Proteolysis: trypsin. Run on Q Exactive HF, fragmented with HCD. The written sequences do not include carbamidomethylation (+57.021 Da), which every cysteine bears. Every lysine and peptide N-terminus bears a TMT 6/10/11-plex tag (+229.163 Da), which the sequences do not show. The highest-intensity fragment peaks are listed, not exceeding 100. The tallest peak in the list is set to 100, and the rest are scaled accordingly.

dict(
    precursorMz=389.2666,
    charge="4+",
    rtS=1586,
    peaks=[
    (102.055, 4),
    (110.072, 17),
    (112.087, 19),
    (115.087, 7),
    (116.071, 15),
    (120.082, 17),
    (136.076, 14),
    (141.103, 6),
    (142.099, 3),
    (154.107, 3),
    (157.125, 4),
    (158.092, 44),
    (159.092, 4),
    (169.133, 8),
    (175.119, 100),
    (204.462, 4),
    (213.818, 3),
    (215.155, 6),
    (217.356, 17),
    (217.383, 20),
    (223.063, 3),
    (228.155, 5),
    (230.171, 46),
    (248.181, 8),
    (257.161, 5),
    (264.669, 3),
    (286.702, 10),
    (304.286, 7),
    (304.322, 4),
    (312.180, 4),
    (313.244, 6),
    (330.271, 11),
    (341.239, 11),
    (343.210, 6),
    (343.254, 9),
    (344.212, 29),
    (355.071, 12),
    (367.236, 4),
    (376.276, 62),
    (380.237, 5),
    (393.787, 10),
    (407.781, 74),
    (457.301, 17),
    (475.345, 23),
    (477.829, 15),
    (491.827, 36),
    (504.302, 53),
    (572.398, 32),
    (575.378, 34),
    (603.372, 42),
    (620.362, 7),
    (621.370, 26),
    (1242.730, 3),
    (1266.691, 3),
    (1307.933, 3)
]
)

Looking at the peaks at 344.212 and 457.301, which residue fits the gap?
The interval measures 113.089 and matches leucine or isoleucine (L/I), residue mass 113.084.

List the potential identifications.
NLKPAPVK (near certain)

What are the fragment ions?
mz,ion
230.171,tag ion
286.702,y3²⁺
344.212,b1
376.276,y1
407.781,b3²⁺
457.301,b2
475.345,y2
491.827,b5²⁺
572.398,y3

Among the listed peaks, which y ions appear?
y1, y2 and y3.

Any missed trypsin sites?
No.

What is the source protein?
Alpha-1-macroglobulin (A1m, Q63041), residues 1465 to 1472; the same sequence is also encoded elsewhere (other genes: 1).

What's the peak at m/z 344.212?
Ion b1 is the peak at m/z 344.212: the first residue (N), charge 1+.